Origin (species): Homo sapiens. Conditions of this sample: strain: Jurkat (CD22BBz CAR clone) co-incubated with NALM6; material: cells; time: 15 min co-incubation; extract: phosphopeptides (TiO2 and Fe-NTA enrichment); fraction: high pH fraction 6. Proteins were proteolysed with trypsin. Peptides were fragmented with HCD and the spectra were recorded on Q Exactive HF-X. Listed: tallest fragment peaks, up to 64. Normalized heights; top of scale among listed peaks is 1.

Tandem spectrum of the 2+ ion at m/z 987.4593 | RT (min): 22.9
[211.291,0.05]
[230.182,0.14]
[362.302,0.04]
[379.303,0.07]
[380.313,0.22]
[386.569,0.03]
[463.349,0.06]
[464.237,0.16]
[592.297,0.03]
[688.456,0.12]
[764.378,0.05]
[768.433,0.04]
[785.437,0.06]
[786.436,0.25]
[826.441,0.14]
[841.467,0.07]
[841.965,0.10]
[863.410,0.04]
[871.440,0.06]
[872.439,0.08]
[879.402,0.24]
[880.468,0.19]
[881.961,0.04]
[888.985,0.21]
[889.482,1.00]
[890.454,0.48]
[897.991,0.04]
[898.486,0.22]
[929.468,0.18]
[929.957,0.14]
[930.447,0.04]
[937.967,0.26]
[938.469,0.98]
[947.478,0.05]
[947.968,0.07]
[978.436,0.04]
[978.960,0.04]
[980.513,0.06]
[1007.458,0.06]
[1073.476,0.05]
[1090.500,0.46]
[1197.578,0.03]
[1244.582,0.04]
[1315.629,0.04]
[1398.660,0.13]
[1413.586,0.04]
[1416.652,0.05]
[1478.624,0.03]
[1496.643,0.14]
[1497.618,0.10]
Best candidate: R[Label:13C(6)]WDQTADQT[Phospho]PGAT[Phospho]PK[Label:2H(4)]K[Label:2H(4)], 99%
Bond coverage: 8 of 15 | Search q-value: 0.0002 | Organism: Homo sapiens | Neutral mass: 1972.904 Da | Residues whose order the peaks leave open: R1-D3, T5-A6, P10-A12, P14-K16
Annotation:
[211.291,0.05] (?)
[230.182,0.14] (PK[Label:2H(4)] internal)
[362.302,0.04] (y3-H2O)
[379.303,0.07] (?)
[380.313,0.22] (y3)
[386.569,0.03] (?)
[463.349,0.06] (y4-H3PO4)
[464.237,0.16] (b3)
[592.297,0.03] (b4)
[688.456,0.12] (y7-H3PO4)
[764.378,0.05] (b6)
[768.433,0.04] (y7-H2O)
[785.437,0.06] (?)
[786.436,0.25] (y7)
[826.441,0.14] (?)
[841.467,0.07] (?)
[841.965,0.10] (?)
[863.410,0.04] (b15-H3PO4²⁺)
[871.440,0.06] (?)
[872.439,0.08] (?)
[879.402,0.24] (b7)
[880.468,0.19] (?)
[881.961,0.04] (?)
[888.985,0.21] (?)
[889.482,1.00] (?)
[890.454,0.48] (?)
[897.991,0.04] (?)
[898.486,0.22] (?)
[929.468,0.18] (?)
[929.957,0.14] (?)
[930.447,0.04] (?)
[937.967,0.26] (?)
[938.469,0.98] (p-H3PO4²⁺)
[947.478,0.05] (?)
[947.968,0.07] (?)
[978.436,0.04] (p-H2O²⁺)
[978.960,0.04] (p-NH3²⁺)
[980.513,0.06] (?)
[1007.458,0.06] (b8)
[1073.476,0.05] (?)
[1090.500,0.46] (b9-H3PO4)
[1197.578,0.03] (?)
[1244.582,0.04] (b11-H3PO4)
[1315.629,0.04] (b12-H3PO4)
[1398.660,0.13] (?)
[1413.586,0.04] (b12)
[1416.652,0.05] (?)
[1478.624,0.03] (?)
[1496.643,0.14] (b13-H3PO4)
[1497.618,0.10] (?)